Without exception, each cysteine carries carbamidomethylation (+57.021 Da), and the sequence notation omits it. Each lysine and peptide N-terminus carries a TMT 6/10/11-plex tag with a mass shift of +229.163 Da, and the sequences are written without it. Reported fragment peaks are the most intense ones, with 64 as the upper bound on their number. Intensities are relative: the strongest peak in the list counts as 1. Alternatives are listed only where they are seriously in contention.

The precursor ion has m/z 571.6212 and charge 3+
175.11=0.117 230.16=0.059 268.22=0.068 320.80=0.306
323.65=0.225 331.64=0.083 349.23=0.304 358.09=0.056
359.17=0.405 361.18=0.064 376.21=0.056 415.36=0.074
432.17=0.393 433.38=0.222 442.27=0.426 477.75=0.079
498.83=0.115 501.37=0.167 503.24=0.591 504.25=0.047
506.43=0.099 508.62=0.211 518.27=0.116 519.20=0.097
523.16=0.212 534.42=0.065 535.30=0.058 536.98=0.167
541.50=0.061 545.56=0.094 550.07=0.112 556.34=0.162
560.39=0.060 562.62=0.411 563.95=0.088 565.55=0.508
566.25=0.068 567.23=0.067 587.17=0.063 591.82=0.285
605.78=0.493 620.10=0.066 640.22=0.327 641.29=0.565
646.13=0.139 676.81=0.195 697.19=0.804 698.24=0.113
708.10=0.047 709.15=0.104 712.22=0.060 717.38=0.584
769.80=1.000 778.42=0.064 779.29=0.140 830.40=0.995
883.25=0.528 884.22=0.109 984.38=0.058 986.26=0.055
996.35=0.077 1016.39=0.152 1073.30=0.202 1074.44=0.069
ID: QCQALWGHAAADR
Match probability: 99%
Runners-up: nothing close
Formula: C70[13C]4H114N23[15N]O21S; Precursor mass error: +0.1 ppm; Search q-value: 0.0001; Source protein: Disintegrin and metalloproteinase domain-containing protein 11 (Adam11, Q9R1V4); Observed mass: 1711.842 Da; Order not fixed by the main ion series: none
Peaks accounted for: y1 = 175.11 | y6^2 = 320.80 | b3^2 = 323.65 | y7^2 = 349.23 | b1 = 358.09 | y3 = 361.18 | y4 = 432.17 | y8^2 = 442.27 | y9^2 = 498.83 | y5 = 503.24 | y5+i = 504.25 | b6^2 = 508.62 | b2 = 518.27 | y10^2 = 534.42 | precursor-H2O^3 = 565.55 | b8^2 = 605.78 | y6 = 640.22 | b9^2 = 641.29 | b3 = 646.13 | b10^2 = 676.81 | y7 = 697.19 | y7+i = 698.24 | b11^2 = 712.22 | b4 = 717.38 | b12^2 = 769.80 | b5 = 830.40 | y8 = 883.25 | y8+i = 884.22 | y9 = 996.35 | b6 = 1016.39 | b7 = 1073.30 | b7+i = 1074.44

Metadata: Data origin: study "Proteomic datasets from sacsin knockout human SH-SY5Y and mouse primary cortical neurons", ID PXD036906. The sample was prepared from Mus musculus. Proteins were proteolysed with trypsin. Fragment ions were generated by CID. Expect fragment mass errors of up to 0.5 m/z.